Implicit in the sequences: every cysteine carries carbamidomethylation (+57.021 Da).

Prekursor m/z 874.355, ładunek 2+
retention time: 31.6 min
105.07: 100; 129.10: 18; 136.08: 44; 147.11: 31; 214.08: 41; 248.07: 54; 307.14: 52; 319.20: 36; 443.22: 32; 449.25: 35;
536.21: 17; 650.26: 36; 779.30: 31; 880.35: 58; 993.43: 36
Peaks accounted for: 147.11 = y1, 307.14 = y2, 536.21 = y4, 650.26 = y5, 779.30 = y6, 880.35 = y7, 993.43 = y8, 248.07 = b2, 129.10 = y1-H2O, 136.08 = immonium Y
Top hit: SCGTGYELTENNDCK
Match confidence: high, 99%
Formula: C68H106N20O30S2
Intensity explained: 61%
From protein: Fibulin-1 (FBLN1, A0A3Q2GXX5)
Location: 249-263
Organism: Equus caballus
Cleavage: one end was not made by the enzyme
Stretches of unproven order: S1-C2, G3-E7, N12-D13

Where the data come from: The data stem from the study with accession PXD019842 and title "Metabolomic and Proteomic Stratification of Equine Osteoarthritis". The biological material was derived from Equus caballus. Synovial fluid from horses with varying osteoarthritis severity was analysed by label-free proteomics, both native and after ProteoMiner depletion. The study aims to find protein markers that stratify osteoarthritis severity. The sample: material: synovial fluid; extract: ProteoMiner depleted. Digestion protease: trypsin. The data come from Q Exactive.